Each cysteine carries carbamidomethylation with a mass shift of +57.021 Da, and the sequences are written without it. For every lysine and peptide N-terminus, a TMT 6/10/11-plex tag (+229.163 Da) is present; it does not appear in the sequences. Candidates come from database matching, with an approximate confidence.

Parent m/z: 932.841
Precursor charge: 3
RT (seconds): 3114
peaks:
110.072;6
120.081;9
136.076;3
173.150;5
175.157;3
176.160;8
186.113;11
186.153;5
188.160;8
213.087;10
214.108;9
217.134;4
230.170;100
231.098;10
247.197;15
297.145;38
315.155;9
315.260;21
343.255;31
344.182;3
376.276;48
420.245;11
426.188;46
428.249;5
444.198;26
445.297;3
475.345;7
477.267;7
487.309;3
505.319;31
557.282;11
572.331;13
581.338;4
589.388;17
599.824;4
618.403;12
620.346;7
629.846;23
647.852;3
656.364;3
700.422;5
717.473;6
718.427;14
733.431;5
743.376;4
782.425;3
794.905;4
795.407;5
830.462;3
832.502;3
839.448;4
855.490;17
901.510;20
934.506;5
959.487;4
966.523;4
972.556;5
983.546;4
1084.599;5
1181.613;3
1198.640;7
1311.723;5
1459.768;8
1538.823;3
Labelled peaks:
136.08 immonium Y
230.17 cleaved tag
344.18 int. EIT
376.28 y1
420.25 b1
477.27 b2
487.31 y2-H2O
505.32 y2
572.33 b6²⁺
618.40 y3
629.85 b7²⁺
717.47 y4
782.43 int. PPKDD
794.91 b11²⁺
795.41 b11²⁺ 13C
839.45 int. PPKDDG
1459.77 b10
1538.82 y12
Peptide call: W[+3.9949]GPPKDDGGSEITNYVLEK
Estimated confidence: 90%
Bond coverage: 10 of 18 | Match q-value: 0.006 | Protein: Titin (Ttn, A2ASS6) | Location: 21886-21904 | Stretches of unproven order: P3-D6, G8-S10, I12-Y15

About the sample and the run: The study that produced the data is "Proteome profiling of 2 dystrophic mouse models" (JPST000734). organism=Mus musculus. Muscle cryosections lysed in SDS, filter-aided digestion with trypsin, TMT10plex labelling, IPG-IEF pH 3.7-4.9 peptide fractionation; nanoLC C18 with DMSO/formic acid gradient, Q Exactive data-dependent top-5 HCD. The peptides result from digestion with trypsin. Instrument = Q Exactive; fragmentation = HCD.